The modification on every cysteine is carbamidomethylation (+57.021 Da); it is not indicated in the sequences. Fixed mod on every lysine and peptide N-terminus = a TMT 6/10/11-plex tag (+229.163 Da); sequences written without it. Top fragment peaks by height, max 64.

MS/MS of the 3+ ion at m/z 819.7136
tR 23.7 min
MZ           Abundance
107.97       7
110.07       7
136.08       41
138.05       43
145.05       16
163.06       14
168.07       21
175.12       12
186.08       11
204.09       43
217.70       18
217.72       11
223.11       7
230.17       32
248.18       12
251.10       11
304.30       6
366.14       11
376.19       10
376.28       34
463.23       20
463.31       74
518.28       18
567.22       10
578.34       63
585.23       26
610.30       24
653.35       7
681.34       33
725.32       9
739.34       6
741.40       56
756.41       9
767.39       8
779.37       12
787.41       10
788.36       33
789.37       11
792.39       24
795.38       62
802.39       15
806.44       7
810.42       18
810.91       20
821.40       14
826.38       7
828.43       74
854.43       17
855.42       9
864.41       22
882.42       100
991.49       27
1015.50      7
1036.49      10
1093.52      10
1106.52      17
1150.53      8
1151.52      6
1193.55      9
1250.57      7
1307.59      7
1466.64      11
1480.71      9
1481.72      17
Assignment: SNSYNSPGGGGGSDYSYDSK
Certainty: confident, 99%
Modified residues: only the fixed ones | Calculated monoisotopic mass: 2456.1134 Da | Precursor error: +2.3 ppm | Matched intensity: 60% | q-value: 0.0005 | Source protein: Interleukin enhancer-binding factor 3 (Ilf3, Q9JIL3) | Residues: 789-808 | Measured neutral mass: 2456.119 Da | Order not fixed by the main ion series: S1-S3, P7-G8
Identified fragments:
376.28: y1
463.31: y2
578.34: y3
741.40: y4
828.43: y5
991.49: y6
1106.52: y7
1193.55: y8
1250.57: y9
1307.59: y10
788.36: y14++
518.28: b3
681.34: b4
795.38: b5
882.42: b6
1036.49: b8
1093.52: b9
1150.53: b10
1466.64: b14
810.42: y5-H2O
864.41: b6-H2O
653.35: a4
767.39: a5
223.11: internal SY-CO
251.10: internal SY
136.08: imm. Y
230.17: whole tag

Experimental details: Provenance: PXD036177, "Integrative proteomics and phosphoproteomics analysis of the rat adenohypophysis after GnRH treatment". The sample derives from Rattus norvegicus. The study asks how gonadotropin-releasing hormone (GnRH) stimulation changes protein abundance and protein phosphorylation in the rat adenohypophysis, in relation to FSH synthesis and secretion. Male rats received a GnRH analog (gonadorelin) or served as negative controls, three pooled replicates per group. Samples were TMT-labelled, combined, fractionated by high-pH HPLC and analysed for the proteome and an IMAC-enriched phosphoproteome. The sample: material: adenohypophysis; multiplexed conditions: negative control and GnRH (gonadorelin) treated. Protein digestion was performed with trypsin. These are HCD spectra acquired on Q Exactive HF.